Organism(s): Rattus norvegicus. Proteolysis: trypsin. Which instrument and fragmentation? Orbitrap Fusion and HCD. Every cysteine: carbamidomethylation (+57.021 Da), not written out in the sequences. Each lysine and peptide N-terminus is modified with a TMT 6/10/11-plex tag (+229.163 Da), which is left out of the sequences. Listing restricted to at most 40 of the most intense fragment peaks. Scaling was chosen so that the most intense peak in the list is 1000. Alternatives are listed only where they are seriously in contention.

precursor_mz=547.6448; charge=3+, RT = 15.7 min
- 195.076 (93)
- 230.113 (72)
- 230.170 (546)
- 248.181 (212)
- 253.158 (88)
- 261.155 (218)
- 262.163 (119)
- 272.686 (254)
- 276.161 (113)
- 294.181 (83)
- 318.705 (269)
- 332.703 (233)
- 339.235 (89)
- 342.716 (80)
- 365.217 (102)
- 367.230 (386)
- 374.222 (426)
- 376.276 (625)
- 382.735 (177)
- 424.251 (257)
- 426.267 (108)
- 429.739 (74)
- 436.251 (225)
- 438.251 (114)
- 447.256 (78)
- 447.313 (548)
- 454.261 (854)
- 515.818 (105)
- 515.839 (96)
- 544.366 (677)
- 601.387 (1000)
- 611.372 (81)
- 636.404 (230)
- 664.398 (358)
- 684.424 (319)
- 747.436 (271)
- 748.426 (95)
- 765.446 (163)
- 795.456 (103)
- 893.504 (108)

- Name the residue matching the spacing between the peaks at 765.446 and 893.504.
  Observed 128.058, residue mass 128.059, matched to glutamine (Q).

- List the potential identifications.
  - HSPLTQM[Oxidation]GPAK, very high, 99%

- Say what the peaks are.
  y1 (376.276); y2 (447.313); y3 (544.366); y3++ (272.686); y4 (601.387); y5 (748.426); b1 (367.230); b2 (454.261); b3++ (276.161); b4 (664.398); b4++ (332.703); b5 (765.446); b6 (893.504); b6++ (447.256); y5-CH4SO (684.424); b2-H2O (436.251); b5-H2O (747.436); b5-H2O++ (374.222); b6-H2O++ (438.251); a1 (339.235); a2 (426.267); a4 (636.404); internal TQ (230.113); cleaved tag (230.170)

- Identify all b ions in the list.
  b1, b2, b3, b4, b5 and b6.

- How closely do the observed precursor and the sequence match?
  m/z calculated: 547.6447. Resulting error: +0.3 ppm.